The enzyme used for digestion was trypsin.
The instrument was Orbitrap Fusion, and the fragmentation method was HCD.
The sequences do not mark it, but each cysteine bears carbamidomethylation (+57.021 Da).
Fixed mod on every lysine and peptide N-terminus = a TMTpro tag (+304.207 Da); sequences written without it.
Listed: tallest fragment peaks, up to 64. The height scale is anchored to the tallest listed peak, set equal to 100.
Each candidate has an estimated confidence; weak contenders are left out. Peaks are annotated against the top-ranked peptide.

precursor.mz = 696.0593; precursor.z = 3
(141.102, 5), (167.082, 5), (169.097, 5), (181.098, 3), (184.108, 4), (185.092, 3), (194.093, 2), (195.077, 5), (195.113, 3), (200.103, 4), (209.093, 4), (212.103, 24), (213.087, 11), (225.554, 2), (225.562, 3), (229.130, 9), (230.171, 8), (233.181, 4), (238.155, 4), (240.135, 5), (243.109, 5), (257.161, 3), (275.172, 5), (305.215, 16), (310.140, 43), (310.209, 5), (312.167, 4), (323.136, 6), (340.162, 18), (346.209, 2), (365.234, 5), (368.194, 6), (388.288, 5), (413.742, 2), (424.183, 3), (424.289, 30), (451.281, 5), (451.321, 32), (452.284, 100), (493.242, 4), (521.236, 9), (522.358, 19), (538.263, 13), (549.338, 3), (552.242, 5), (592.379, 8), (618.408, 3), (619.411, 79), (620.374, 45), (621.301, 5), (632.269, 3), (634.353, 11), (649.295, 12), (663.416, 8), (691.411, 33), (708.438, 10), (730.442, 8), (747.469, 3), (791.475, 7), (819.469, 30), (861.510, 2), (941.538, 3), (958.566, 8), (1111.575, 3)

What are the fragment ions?
451.321,y1
522.358,y2
619.411,y3
310.209,y3^2
747.469,y4
861.510,y5
958.566,y6
634.353,y9^2
452.284,b1
549.338,b2
620.374,b3
691.411,b4
819.469,b5
730.442,y4-17
941.538,y6-17
1111.575,b8-17
424.289,a1
592.379,a3
663.416,a4
791.475,a5
141.102,internal PA-28
169.097,internal PA
184.108,internal PN-28
185.092,internal PD-28
195.113,internal PP
200.103,internal AQ
212.103,internal PN
213.087,internal PD
240.135,internal PAA
243.109,internal NQ
310.140,internal PPD
340.162,internal PNQ
368.194,internal PAAQ
424.183,internal PDPN
521.236,internal PPDPN
552.242,internal PDPNQ
649.295,internal PPDPNQ
305.215,whole tag

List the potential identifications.
FPAAQPPDPNQPAK
Assignment confidence: 99%

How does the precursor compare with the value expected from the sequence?
Since the calculated m/z is 696.0574, the error works out to +2.7 ppm.

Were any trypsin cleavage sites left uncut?
It has none.

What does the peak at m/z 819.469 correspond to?
m/z 819.469 is assigned as b5, that is, the first 5 residues (FPAAQ), charge 1+.

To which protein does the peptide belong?
Dematin actin binding protein (Dmtn, A0A8I6AT61), residues 173 to 186 (shared; other genes: 1).